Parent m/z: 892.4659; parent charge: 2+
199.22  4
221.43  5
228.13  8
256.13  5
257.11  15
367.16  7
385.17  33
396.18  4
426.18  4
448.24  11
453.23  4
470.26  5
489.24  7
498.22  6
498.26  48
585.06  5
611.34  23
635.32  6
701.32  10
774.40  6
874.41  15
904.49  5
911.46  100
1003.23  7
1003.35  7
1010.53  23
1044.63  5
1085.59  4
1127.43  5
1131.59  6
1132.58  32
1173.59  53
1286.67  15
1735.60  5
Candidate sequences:
1. (fo)-LDQLIYVPLPDENAR [good]
Elemental formula: C80H126N20O26
Share of listed intensity explained: 70%
Source protein: Cell division control protein 48 (CDC48, P25694)
Protein's organism: Saccharomyces cerevisiae
Identified fragments: y_8 = 911.46, y_10 = 1173.59, b_4 = 498.26, b_3 = 385.17, y_9 = 1010.53, b_5 = 611.34, y_11 = 1286.67, b_2 = 257.11, y_6 = 701.32, b_3-18 = 367.16, y_4 = 489.24, y_11-17^2 = 635.32, b_6 = 774.40, a_4 = 470.26

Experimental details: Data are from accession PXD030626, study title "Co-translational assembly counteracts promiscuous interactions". Sample: Saccharomyces cerevisiae. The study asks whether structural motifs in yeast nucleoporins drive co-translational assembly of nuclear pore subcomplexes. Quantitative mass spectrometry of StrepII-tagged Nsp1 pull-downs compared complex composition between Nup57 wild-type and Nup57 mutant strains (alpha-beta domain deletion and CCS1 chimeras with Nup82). Sample conditions: material: affinity pull-down eluate. Proteins were subjected to digestion with trypsin. The instrument in this experiment was Orbitrap Fusion Lumos. Where isotope peaks gave a fragment's charge, it was converted to its singly charged m/z.